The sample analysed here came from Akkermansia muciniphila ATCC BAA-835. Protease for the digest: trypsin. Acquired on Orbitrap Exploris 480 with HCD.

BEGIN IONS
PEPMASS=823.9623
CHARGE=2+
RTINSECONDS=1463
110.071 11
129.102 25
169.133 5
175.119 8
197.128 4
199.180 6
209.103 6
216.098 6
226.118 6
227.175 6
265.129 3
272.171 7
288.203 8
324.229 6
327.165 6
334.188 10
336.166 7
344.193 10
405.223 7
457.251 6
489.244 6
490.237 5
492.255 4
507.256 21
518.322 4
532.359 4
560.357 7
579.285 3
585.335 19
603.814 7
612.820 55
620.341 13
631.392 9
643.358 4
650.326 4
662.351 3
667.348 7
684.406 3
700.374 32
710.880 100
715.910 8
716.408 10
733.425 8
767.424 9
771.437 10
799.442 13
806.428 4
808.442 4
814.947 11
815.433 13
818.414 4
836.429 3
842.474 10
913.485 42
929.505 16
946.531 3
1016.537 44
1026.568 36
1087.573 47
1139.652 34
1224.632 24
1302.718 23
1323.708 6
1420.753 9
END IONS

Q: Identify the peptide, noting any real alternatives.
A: LLPVHASSASVPAELR
Certainty: very high

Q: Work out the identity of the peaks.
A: immonium H at 110.071, int. PV-CO at 169.133, y1 at 175.119, int. PV at 197.128, a2 at 199.180, int. HA at 209.103, b2 at 227.175, y2 at 288.203, b3 at 324.229, int. PVH at 334.188, int. PVHA at 405.223, int. PVHAS at 492.255, a5 at 532.359, b5 at 560.357, int. PVHASS at 579.285, y5 at 585.335, y12-H2O^2 at 603.814, y12^2 at 612.820, b6 at 631.392, y13^2 at 662.351, y6 at 684.406, y14^2 at 710.880, y15^2 at 767.424, y7 at 771.437, y8 at 842.474, y9 at 929.505, y10 at 1016.537, y11 at 1087.573, y12 at 1224.632, y13 at 1323.708, y14 at 1420.753

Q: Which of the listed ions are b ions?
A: b2, b3, b5 and b6.

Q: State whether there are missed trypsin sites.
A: No missed cleavages.